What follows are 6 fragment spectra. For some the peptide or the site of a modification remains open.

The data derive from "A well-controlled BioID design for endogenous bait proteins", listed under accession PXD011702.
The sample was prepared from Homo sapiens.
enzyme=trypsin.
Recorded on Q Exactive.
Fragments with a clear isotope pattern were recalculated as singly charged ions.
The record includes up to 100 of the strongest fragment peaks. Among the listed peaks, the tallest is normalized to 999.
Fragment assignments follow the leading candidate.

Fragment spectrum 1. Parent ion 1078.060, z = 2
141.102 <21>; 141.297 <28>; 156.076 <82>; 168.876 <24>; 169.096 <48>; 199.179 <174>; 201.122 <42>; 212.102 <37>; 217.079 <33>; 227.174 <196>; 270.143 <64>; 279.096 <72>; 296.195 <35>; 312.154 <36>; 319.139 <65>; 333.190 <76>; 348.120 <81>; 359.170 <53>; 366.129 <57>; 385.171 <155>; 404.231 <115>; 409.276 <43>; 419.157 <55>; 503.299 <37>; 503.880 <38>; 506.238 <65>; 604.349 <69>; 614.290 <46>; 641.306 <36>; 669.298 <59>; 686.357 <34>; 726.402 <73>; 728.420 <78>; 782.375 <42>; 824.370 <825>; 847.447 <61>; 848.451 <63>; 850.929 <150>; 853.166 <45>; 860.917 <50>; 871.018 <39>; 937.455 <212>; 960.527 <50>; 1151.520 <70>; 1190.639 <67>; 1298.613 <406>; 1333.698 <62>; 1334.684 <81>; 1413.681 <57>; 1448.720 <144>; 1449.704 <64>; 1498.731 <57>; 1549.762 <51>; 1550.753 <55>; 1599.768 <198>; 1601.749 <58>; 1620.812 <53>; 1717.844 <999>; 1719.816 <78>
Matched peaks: 156.076 (y1), 199.179 (a2), 227.174 (b2), 319.139 (y2), 359.170 (int PNF), 409.276 (b4-H2O), 506.238 (int PNFF), 641.306 (y10-NH3²⁺), 669.298 (int PNFFY), 726.402 (b7-H2O), 824.370 (y6), 937.455 (y7), 1298.613 (y10), 1498.731 (y12), 1599.768 (y13)
Interpretation: LILSETSIFDVLPNFFYH 90%
Protein match: Acetyl-CoA carboxylase 1 (ACACA, Q13085)

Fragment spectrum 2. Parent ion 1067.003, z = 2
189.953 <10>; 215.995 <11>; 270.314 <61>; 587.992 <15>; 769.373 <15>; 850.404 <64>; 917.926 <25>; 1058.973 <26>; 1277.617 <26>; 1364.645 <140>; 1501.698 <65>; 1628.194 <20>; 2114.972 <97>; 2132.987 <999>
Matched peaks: 769.373 (b7), 850.404 (y8), 917.926 (y17²⁺), 1277.617 (y12), 1364.645 (y13), 1501.698 (y14)
Interpretation: LANGEFHSGEQLGETLGMSR 90%
Protein match: Bifunctional ligase/repressor BirA (birA, P06709)

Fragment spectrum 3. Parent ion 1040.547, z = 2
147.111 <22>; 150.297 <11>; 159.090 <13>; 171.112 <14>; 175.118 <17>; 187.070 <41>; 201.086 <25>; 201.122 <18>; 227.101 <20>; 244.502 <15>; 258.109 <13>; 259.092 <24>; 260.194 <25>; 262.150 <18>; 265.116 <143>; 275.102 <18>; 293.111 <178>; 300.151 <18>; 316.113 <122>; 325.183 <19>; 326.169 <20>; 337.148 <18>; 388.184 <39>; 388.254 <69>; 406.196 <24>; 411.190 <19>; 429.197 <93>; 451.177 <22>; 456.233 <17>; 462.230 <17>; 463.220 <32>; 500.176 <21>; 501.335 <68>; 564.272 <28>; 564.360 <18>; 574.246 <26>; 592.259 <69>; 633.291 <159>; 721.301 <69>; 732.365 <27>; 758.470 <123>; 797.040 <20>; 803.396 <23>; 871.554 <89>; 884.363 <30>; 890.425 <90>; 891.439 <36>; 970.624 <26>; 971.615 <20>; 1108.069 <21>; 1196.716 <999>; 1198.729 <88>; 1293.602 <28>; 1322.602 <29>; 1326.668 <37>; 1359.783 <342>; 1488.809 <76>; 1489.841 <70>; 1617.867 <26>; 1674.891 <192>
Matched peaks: 147.111 (y1), 171.112 (int LG), 187.070 (int GE), 201.122 (int SI), 227.101 (int PE), 259.092 (int EE), 260.194 (y2), 265.116 (a2), 275.102 (b2-H2O), 293.111 (b2), 316.113 (int GEE), 326.169 (int PEV), 388.184 (b3-H2O), 388.254 (y4), 406.196 (b3), 429.197 (int LGEE), 463.220 (b4), 501.335 (y5), 574.246 (b5-H2O), 592.259 (b5), 721.301 (b6), 758.470 (y8), 871.554 (y9), 884.363 (b7), 970.624 (y10), 1196.716 (y12), 1322.602 (b11), 1359.783 (y13), 1488.809 (y14), 1617.867 (y15), 1674.891 (y16)
Interpretation: EYLGEEYPEVLGSILGALK 99%
Protein match: Splicing factor 3B subunit 1 (SF3B1, O75533)

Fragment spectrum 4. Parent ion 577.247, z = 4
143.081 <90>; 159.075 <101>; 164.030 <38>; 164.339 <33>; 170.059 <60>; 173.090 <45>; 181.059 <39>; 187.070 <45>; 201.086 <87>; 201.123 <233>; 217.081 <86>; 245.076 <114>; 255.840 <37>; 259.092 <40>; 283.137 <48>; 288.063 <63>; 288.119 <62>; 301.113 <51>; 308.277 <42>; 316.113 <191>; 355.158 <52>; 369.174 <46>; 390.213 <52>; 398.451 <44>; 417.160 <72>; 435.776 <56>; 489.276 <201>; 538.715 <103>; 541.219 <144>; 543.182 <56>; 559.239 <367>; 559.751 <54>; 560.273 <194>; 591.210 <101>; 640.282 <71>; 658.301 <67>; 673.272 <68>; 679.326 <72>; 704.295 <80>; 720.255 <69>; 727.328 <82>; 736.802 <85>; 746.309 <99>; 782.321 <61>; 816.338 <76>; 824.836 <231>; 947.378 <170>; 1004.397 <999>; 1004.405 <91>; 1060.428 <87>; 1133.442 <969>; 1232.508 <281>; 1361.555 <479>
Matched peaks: 143.081 (b2), 159.075 (int TG), 173.090 (int AT), 187.070 (int GE), 201.086 (int AE), 217.081 (int ED-CO), 245.076 (int ED), 259.092 (int EE), 283.137 (b4-H2O), 288.119 (int TGE), 301.113 (int GGAD), 316.113 (int GEE), 417.160 (int TGEE), 538.715 (y7²⁺), 541.219 (b6-H2O), 559.239 (b6), 658.301 (b7), 720.255 (y3), 727.328 (b8-H2O), 736.802 (y11-H2O²⁺), 824.836 (y13²⁺), 1060.428 (b11), 1133.442 (y8), 1361.555 (y10)
Interpretation: AATGEEVSAEDLGGADLHC(gsh)R 40% / something else 60%

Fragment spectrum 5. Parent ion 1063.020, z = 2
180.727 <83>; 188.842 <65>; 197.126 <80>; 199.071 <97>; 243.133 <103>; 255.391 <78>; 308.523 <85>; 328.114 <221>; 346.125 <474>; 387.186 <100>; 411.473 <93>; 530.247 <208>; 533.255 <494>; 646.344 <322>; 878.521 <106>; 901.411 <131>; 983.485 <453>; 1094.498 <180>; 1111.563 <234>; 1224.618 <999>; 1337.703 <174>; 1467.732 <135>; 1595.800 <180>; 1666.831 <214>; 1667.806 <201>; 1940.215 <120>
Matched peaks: 199.071 (b2-H2O), 243.133 (int EL), 328.114 (b3-H2O), 346.125 (b3), 387.186 (y3-H2O), 530.247 (b5), 533.255 (y4), 646.344 (y5), 901.411 (b8), 983.485 (y7), 1094.498 (y8-NH3), 1111.563 (y8), 1224.618 (y9), 1337.703 (y10), 1595.800 (y12), 1666.831 (y13)
Interpretation: DTELAEELLQW(kyn)FLQEEK 90%
Protein match: Clathrin heavy chain 1 (CLTC, Q00610)

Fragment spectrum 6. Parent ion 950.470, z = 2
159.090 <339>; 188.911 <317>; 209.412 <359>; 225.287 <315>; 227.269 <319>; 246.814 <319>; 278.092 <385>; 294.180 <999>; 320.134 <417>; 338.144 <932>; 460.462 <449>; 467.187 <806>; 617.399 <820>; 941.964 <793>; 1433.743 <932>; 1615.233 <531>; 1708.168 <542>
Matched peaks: 294.180 (y2), 320.134 (b3-H2O), 338.144 (b3), 467.187 (b4), 617.399 (y5), 1433.743 (y12)
Interpretation: EAHEFSNTYGFPIIFK 90%
Protein match: Pyruvate carboxylase, mitochondrial (PC, P11498)